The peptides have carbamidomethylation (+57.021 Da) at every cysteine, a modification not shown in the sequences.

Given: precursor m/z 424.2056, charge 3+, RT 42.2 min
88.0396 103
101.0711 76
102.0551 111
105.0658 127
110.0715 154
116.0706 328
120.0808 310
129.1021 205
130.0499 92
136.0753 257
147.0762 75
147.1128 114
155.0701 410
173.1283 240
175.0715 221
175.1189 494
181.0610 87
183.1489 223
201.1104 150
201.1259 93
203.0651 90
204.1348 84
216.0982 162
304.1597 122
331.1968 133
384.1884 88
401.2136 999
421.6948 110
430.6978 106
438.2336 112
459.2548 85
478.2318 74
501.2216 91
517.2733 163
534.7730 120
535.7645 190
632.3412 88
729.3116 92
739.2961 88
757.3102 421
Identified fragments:
175.1189 → y1
304.1597 → y2
401.2136 → y3
201.1104 → y3(2+)
534.7730 → y9(2+)
203.0651 → b2
757.3102 → b7
384.1884 → y3-NH3
739.2961 → b7-H2O
88.0396 → a1
175.0715 → a2
729.3116 → a7
102.0551 → E immonium
Plausible peptides: {"DSERPS[Formyl]GIPER": "more likely than not"}
Precursor neutral mass: 1269.595 Da

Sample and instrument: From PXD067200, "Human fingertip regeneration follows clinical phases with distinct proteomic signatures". The specimen is from Homo sapiens. Wound fluid proteins separated by gel; gel regions excised, reduced, alkylated, in-gel trypsin digested; retention time peptide standards spiked; nano-LC with trap column, 90 min gradient; Q Exactive HF data-dependent acquisition, label-free. Experimental condition: material: wound fluid; clinical group: fingertip amputation wound; treatment: silicone finger cap. Protease for the digest: trypsin. Measurements were performed with Q Exactive HF as the instrument.